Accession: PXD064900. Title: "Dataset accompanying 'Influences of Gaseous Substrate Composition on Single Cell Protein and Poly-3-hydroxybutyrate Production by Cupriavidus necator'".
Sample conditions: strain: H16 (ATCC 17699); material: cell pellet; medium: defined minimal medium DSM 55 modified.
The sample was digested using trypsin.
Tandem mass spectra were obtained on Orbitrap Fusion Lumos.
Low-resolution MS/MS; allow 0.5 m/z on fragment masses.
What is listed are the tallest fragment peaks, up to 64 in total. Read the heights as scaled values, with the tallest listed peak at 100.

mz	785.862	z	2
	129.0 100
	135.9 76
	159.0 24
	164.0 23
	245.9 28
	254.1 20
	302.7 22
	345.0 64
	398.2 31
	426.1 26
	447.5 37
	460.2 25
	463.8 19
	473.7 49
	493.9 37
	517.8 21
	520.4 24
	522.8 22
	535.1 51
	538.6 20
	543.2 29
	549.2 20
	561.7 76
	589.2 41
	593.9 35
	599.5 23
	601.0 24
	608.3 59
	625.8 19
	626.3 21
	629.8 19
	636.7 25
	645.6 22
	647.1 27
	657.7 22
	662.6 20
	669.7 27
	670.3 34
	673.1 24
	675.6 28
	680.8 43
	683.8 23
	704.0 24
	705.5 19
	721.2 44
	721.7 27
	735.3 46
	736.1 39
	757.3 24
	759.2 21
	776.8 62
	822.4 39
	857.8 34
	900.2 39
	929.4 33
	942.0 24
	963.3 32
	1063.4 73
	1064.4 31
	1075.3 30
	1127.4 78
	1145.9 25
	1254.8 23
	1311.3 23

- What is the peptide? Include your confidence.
  ESKVYEDM(+15.99)INNGR (prob. 0.95)

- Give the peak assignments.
  y4 (460.2) | y9 (1127.4) | y12(2+) (721.2) | b3 (345.0) | b11(2+) (670.3) | b4-H2O (426.1) | b5-H2O (589.2) | p-H2O(2+) (776.8) | Imm-Y (135.9)

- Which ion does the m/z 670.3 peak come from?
  Ion b11(2+) is the peak at m/z 670.3: the first 11 residues (ESKVYEDMINN), charge 2+.

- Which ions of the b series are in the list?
  b3 and b11.

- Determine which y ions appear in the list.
  y4, y9 and y12.